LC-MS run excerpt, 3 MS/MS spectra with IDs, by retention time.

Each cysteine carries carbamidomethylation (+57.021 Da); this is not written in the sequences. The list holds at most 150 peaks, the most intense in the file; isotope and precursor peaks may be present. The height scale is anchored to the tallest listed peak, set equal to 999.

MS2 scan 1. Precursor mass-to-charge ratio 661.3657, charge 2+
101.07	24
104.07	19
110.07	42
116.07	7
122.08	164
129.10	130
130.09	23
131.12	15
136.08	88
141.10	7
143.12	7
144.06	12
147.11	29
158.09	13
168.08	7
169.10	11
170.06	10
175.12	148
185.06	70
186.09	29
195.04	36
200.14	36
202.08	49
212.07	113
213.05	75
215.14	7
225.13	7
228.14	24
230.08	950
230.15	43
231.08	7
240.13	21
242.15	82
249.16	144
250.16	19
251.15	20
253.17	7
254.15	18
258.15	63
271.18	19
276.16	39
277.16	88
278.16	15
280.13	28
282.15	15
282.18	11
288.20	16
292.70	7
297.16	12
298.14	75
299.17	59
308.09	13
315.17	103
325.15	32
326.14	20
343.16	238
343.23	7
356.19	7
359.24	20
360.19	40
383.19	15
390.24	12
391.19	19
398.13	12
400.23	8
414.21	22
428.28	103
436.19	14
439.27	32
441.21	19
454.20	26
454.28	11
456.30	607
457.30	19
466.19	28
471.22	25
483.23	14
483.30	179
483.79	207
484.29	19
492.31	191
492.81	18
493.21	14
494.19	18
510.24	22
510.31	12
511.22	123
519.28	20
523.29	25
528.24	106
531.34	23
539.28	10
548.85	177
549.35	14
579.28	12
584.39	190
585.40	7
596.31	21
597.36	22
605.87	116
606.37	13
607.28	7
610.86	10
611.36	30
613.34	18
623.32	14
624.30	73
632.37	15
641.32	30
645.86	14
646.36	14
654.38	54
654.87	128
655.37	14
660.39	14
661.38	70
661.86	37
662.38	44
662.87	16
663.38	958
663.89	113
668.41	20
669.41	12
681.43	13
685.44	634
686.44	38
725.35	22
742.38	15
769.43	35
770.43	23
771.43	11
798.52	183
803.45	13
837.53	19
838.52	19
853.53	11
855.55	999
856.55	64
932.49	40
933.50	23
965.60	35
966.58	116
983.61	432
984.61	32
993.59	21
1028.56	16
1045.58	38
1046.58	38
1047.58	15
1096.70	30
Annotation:
m/z 147.11: y1
m/z 276.16: y2
m/z 391.19: y3
m/z 519.28: y4
m/z 632.37: y5
m/z 769.43: y6
m/z 932.49: y7
m/z 1045.58: y8
m/z 523.29: y8^2
m/z 277.16: b2
m/z 390.24: b3
m/z 803.45: b6
m/z 129.10: y1-18
m/z 130.09: y1-17
m/z 258.15: y2-18
m/z 1028.56: b8-18
m/z 249.16: a2
m/z 110.07: Imm-H
m/z 136.08: Imm-Y
m/z 250.16: a2 M+1
m/z 278.16: b2 M+1
m/z 770.43: y6 M+1
m/z 933.50: y7 M+1
Shortlist: {"YIIYHIKDEK": "90%"}
Theoretical neutral mass: 1320.7078 Da
Precursor error: +6.8 ppm
Matched intensity: 9%
Backbone bonds with an ion: 8 of 9
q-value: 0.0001
Order not shown by the fragments: Y1-I2

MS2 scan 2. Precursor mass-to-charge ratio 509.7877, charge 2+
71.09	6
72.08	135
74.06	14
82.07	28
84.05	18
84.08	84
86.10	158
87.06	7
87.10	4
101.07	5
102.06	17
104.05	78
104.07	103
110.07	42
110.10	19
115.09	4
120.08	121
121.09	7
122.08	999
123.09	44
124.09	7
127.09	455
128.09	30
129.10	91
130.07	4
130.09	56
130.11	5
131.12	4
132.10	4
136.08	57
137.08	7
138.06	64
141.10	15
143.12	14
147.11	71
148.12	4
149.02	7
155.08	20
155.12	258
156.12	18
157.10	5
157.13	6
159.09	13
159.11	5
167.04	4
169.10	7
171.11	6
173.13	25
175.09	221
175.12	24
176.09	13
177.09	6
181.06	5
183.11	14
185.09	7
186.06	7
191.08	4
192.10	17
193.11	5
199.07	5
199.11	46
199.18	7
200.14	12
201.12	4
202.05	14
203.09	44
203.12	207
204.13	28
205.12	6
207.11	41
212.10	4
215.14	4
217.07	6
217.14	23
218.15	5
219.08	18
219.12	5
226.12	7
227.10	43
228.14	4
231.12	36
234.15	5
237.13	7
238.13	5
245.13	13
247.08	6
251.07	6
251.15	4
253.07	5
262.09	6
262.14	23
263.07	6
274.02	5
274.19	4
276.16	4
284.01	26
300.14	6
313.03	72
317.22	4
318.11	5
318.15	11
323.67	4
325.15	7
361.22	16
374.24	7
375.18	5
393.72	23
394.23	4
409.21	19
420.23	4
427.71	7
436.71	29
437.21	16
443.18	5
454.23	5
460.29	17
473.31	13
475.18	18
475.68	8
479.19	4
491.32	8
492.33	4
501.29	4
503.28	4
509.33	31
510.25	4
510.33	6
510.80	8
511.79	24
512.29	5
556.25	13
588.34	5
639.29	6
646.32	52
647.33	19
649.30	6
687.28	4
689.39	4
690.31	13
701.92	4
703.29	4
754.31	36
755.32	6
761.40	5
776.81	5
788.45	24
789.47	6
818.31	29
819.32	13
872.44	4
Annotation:
m/z 147.11: y1
m/z 218.15: y2
m/z 317.22: y3
m/z 374.24: y4
m/z 473.31: y5
m/z 588.34: y6
m/z 788.45: y8
m/z 231.12: b2
m/z 318.15: b3
m/z 129.10: y1-18
m/z 130.09: y1-17
m/z 200.14: y2-18
m/z 201.12: y2-17
m/z 300.14: b3-18
m/z 203.12: a2
m/z 72.08: Imm-V
m/z 84.08: Imm-K-17
m/z 86.10: Imm-L/I
m/z 104.05: Imm-M
m/z 87.10: Imm-L/I M+1
m/z 130.11: y1-18 M+1
m/z 148.12: y1 M+1
m/z 204.13: a2 M+1
Shortlist: {"VMSIDVGVAK": "90%"}
Theoretical neutral mass: 1017.5529 Da
Precursor error: +7.8 ppm
Matched intensity: 22%
Backbone bonds with an ion: 8 of 9
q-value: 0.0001
Protein: Vitellogenin domain-containing protein (IscW_ISCW004526, B7PH02)
Order not shown by the fragments: V1-M2
Probable co-eluting peptide: AMDM[Oxidation]M[Oxidation]FDK (2+, m/z 510.70): b2 203.09, y2 262.14, b3 318.11, y3 409.21, y4 556.25, y6 818.31

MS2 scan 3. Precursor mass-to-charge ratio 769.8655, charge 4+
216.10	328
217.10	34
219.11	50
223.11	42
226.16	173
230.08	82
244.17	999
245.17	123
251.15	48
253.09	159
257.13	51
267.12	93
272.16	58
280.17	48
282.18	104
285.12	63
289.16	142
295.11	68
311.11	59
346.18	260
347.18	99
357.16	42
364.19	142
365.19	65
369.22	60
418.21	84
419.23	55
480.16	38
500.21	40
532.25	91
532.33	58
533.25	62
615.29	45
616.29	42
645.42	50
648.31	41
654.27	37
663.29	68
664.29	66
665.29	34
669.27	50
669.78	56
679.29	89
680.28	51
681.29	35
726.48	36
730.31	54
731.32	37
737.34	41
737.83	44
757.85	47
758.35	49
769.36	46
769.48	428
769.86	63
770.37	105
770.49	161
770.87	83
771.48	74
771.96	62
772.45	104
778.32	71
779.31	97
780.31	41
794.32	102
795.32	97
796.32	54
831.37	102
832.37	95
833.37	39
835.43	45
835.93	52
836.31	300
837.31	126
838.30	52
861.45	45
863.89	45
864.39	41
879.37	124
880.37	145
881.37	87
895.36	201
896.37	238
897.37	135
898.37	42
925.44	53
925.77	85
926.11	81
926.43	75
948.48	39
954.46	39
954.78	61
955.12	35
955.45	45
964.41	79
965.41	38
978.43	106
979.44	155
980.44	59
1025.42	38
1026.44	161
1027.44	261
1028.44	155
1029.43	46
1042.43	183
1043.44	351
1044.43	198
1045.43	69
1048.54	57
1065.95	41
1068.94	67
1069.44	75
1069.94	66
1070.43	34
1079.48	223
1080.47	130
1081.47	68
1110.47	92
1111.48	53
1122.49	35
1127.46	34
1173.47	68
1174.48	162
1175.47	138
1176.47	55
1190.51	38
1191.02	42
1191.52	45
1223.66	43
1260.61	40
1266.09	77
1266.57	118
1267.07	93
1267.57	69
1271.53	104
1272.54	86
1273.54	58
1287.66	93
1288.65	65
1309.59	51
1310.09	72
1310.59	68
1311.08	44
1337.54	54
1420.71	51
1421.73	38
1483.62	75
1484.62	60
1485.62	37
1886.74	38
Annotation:
m/z 244.17: y2
m/z 1079.48: y9
m/z 757.85: y13^2
m/z 863.89: y15^2
m/z 1190.51: y20^2
m/z 925.44: y24^3
m/z 216.10: b2
m/z 226.16: y2-18
m/z 964.41: y8-18
m/z 285.12: b3-18
m/z 926.43: b17-18^2
m/z 769.86: p^4
m/z 282.18: int. PLA
m/z 357.16: int. PMQ
m/z 369.22: int. SPLA
m/z 480.16: int. CFGD
m/z 532.33: int. PLAIH
m/z 645.42: int. PLAIHI
m/z 648.31: int. PDGSYK
m/z 217.10: b2 M+1
m/z 245.17: y2 M+1
m/z 758.35: y13^2 M+1
m/z 864.39: y15^2 M+1
m/z 965.41: y8-18 M+1
m/z 1080.47: y9 M+1
m/z 1081.47: y9 M+2
m/z 1191.02: y20^2 M+1
m/z 1191.52: y20^2 M+2
Shortlist: {"NTSPLAIHIECNPDGSYKPMQCFGDPK": "90%"}
Theoretical neutral mass: 3075.3889 Da
Precursor error: +14.3 ppm
Matched intensity: 23%
Backbone bonds with an ion: 7 of 26
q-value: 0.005
Order not shown by the fragments: N1-T2, P4-I7, H8-N12, P13-D14, G15-K18, P19-D25, P26-K27
Probable co-eluting peptide: LSYMFTDM[Oxidation]NEGGR (2+, m/z 768.83): y3 289.16, b3 364.19, y4 418.21, y5 532.25, y6 679.29, y7 794.32, y8 895.36, y9 1042.43, y10 1173.47

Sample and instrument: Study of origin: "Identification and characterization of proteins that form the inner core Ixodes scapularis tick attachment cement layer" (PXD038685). Species listed for the study: Ixodes scapularis and Oryctolagus cuniculus. Conditions of this sample: extract: urea protein extract, trypsin digest. Cleaved with trypsin. Measured on Q Exactive HF.